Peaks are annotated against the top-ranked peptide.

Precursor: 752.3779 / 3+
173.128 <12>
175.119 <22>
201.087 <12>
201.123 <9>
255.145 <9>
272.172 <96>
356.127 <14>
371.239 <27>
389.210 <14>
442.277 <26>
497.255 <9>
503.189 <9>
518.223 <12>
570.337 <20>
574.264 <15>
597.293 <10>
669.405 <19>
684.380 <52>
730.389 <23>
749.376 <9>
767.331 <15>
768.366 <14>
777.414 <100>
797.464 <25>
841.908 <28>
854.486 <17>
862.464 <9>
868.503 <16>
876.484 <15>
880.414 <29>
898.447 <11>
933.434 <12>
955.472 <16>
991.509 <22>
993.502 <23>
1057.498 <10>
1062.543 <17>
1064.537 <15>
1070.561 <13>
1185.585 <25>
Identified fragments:
m/z 777.414: y6
m/z 389.210: y6++
m/z 876.484: y7 +V
m/z 991.509: y8 +D
m/z 1062.543: y9 +A
m/z 767.331: b7
m/z 880.414: b8 +L
m/z 993.502: b9 +L
m/z 497.255: b9++
m/z 1064.537: b10 +A
m/z 597.293: b11++ +E
m/z 518.223: int. PYEQ
Top candidate: MPGHMNVLLAEADVPYEQLK, probable
Modified residues: none | Calculated mass: 2254.1126 Da | Explained intensity: 33% | Order taken from the database: M1-V7, P15-K20

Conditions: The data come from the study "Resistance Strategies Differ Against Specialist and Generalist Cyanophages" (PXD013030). Sample details: organism: Synechococcus; treatment: cyanophage infection. Digestion: trypsin. Instrument = Q Exactive; fragmentation = HCD.